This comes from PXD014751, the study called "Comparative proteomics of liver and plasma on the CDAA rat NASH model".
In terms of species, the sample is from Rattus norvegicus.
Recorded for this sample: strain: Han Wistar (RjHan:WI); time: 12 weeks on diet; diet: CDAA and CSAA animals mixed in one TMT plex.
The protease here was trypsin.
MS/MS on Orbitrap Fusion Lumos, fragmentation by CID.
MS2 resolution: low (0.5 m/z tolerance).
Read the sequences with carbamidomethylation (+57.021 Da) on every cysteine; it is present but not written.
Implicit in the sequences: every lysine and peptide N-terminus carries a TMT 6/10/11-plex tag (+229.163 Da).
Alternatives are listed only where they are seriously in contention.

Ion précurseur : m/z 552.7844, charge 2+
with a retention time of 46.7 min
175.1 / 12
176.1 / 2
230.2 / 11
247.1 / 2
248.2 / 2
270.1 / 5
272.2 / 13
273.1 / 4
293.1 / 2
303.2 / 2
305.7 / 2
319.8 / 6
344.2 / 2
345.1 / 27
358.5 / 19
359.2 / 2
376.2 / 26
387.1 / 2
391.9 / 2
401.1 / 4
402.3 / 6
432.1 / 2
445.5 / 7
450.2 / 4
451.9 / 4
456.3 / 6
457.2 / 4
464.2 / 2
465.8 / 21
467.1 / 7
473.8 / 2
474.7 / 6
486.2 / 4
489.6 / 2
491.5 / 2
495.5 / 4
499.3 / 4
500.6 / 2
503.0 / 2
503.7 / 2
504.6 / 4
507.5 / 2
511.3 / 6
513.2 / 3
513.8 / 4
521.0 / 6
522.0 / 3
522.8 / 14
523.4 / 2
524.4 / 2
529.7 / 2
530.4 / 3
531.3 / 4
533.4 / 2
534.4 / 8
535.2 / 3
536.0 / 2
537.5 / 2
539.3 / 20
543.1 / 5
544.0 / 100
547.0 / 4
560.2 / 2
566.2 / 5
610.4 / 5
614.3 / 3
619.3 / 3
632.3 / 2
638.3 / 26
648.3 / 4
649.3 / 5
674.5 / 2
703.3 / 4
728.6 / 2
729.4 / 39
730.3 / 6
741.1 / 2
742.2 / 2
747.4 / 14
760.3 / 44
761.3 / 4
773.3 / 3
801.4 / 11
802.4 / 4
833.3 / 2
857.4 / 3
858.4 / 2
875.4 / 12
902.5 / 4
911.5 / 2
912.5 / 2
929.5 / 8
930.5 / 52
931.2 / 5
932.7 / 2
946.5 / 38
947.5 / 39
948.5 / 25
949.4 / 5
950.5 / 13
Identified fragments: 175.1: y1 | 345.1: b1 | 402.3: b2 | 450.2: y3-17 | 465.8: b6(2+) | 467.1: y3 | 511.3: a3 | 539.3: b3 | 544.0: parent-18(2+) | 566.2: y4 | 638.3: b4 | 703.3: y5 | 760.3: y6 | 761.3: y6 M+1 | 801.4: b5 | 802.4: b5 M+1 | 912.5: b6-18 | 930.5: b6
Candidate: DGHVYER
Probability: 98%
Also possible: none in contention
Modified residues: only the fixed ones
Molecular formula: C45[13C]4H74N13[15N]O15
Monoisotopic mass: 1103.5563 Da
Mass error: -1.8 ppm
Backbone bonds with an ion: 6 of 6
Protein match: Peroxisomal acyl-coenzyme A oxidase 2 (Acox2, P97562)
Residues: 642-648
Neutral mass: 1103.554 Da
Order not fixed by the main ion series: none